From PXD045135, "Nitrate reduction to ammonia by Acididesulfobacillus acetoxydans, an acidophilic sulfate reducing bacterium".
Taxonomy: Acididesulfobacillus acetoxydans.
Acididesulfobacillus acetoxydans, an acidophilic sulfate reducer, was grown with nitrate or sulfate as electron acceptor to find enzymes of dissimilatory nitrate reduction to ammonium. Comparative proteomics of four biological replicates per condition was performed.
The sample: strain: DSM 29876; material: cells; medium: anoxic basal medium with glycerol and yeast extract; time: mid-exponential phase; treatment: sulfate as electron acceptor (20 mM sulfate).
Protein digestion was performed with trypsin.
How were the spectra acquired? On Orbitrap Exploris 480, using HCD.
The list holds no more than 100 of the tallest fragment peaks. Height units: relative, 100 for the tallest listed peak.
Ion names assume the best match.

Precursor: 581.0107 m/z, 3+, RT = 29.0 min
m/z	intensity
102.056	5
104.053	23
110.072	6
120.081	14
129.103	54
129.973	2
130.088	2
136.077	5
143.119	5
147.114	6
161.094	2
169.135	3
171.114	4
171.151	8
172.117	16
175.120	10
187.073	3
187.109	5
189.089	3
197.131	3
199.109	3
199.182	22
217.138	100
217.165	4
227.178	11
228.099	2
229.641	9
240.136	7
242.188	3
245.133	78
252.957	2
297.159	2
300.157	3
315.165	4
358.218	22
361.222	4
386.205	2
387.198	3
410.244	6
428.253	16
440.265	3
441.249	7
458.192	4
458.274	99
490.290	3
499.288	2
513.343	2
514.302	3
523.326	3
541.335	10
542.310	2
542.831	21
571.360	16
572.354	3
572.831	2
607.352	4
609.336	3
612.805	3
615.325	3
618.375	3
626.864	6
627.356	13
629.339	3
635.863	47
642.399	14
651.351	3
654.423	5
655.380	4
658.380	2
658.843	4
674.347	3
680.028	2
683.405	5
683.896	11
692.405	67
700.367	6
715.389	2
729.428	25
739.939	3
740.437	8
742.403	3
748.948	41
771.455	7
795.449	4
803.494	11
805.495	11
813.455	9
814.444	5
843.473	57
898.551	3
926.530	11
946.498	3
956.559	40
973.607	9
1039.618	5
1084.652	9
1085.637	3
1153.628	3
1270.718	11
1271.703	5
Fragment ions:
y1 +R	175.120
y3 +SV	361.222
y4 +P	458.274
y4++	229.641
y5 +I	571.360
y6 +A	642.399
y7 +S	729.428
y8 +N	843.473
y9 +L	956.559
y10 +K	1084.652
y10++	542.831
y11++ +E	607.352
y12 +G	1270.718
y12++	635.863
y13++ +I	692.405
y14++ +I	748.948
y15++ +L	805.495
b2 +ML	245.133
b3 +I	358.218
b8	898.551
y4-H2O	440.265
y4-NH3	441.249
y12-H2O++	626.864
y12-NH3++	627.356
y13-H2O++	683.405
y13-NH3++	683.896
y14-H2O++	739.939
y14-NH3++	740.437
b11-NH3	1153.628
a2	217.138
internal-IG-CO	143.119
internal-IG	171.114
internal-GE	187.073
internal-SV	187.109
internal-LI-CO	199.182
internal-LI	227.178
internal-KL	242.188
internal-GEK-H2O	297.159
internal-IGE	300.157
internal-GEK	315.165
internal-LNSA	386.205
internal-IGEK	428.253
imm(E)	102.056
imm(M)	104.053
Proposed sequence: MLIIGEKLNSAIPSVR
Reliability: very strong, 99%
Modified residues: none
Monoisotopic mass: 1739.9968 Da
Matched intensity: 74%
Backbone bonds with an ion: 14 of 15
Protein match: Pterin binding enzyme (DEACI_1429, A0A8S0XB51)
Location: 1-16
Protein's organism: Acididesulfobacillus acetoxydans